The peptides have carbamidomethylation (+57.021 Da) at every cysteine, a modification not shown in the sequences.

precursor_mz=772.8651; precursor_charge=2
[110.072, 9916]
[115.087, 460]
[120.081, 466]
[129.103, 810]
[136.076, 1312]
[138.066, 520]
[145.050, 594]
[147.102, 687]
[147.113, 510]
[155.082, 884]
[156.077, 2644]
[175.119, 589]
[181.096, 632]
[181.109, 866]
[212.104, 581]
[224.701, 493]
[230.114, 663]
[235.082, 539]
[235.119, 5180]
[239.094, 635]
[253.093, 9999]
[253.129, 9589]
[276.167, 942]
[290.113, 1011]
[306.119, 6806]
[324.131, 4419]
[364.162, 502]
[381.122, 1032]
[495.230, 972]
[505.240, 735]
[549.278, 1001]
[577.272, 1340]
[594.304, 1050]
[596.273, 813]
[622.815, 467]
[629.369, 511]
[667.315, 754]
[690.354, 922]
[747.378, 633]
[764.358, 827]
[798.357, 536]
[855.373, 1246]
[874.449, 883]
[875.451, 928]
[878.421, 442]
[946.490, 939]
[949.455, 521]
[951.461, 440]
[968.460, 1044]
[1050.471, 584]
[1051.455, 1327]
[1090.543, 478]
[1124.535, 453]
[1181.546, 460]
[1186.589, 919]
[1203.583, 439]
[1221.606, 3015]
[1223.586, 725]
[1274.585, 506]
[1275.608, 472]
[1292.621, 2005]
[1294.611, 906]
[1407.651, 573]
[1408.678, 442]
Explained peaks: 156.08 (y1 +H); 253.13 (y2 +P); 495.23 (y5 +GGQ); 596.27 (y6 +T); 667.32 (y7 +A); 798.36 (y8 +M); 855.37 (y9 +G); 968.46 (y10 +L); 1124.54 (y12 +GV); 1221.61 (y13 +P); 1407.65 (y15 +DA); 253.09 (b2 +HD); 324.13 (b3 +A); 577.27 (b6 +PGV); 690.35 (b7 +L); 747.38 (b8 +G); 878.42 (b9 +M); 949.46 (b10 +A); 1292.62 (b14); 138.07 (y1-H2O); 235.12 (y2-H2O); 364.16 (y3-NH3); 1203.58 (y13-H2O); 1275.61 (y14-NH3); 235.08 (b2-H2O); 306.12 (b3-H2O); 1274.59 (b14-H2O); 549.28 (a6); 764.36 (p-NH3^2); 155.08 (int PG); 212.10 (int ATG-H2O); 230.11 (int ATG); 110.07 (imm H)
Interpretation: HDAPGVLGMATGGQPH
Probability correct: 99%
Lower-ranked matches: none close
Modified residues: none; Theoretical neutral mass: 1543.7202 Da; Matched intensity: 76%; Termini: one end was not made by the enzyme; Order taken from the database: G5-V6, G12-Q14

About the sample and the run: Sample organism: Chlamydomonas reinhardtii. Digested with trypsin. For these measurements the instrument was Q Exactive HF and fragmentation was done by HCD.